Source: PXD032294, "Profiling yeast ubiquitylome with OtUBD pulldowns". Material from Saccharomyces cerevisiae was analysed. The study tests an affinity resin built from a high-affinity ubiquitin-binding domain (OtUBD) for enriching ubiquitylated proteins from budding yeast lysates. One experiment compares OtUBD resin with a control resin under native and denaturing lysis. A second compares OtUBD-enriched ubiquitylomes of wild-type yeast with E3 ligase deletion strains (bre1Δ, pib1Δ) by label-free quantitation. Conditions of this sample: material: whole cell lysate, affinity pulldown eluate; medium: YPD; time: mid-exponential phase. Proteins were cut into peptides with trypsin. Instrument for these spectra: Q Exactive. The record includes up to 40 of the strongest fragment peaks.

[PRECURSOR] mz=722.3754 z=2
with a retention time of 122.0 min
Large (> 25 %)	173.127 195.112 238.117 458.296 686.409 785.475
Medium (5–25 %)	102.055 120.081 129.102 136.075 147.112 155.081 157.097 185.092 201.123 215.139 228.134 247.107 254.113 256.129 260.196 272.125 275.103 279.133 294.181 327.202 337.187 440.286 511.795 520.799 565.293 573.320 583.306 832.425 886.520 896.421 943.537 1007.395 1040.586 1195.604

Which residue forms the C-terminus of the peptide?
Residue: lysine (K).

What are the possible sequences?
(pyro)-QYEPGTVLDPTLK
Posterior probability: 0.99
Alternative assignments: none in contention

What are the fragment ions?
102.06 (E immonium), 129.10 (y1-H2O), 136.08 (Y immonium), 147.11 (y1), 155.08 (internal PG), 173.13 (internal TV-CO), 201.12 (internal TV), 215.14 (internal TL), 238.12 (internal PGT-H2O), 247.11 (a2), 256.13 (internal PGT), 260.20 (y2), 275.10 (b2), 440.29 (y4-H2O), 458.30 (y4), 511.80 (y10-H2O 2+), 520.80 (y10 2+), 573.32 (y5), 583.31 (internal PGTVLD), 686.41 (y6), 785.48 (y7), 886.52 (y8), 943.54 (y9), 1040.59 (y10)

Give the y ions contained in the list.
y1, y2, y4, y5, y6, y7, y8, y9 and y10.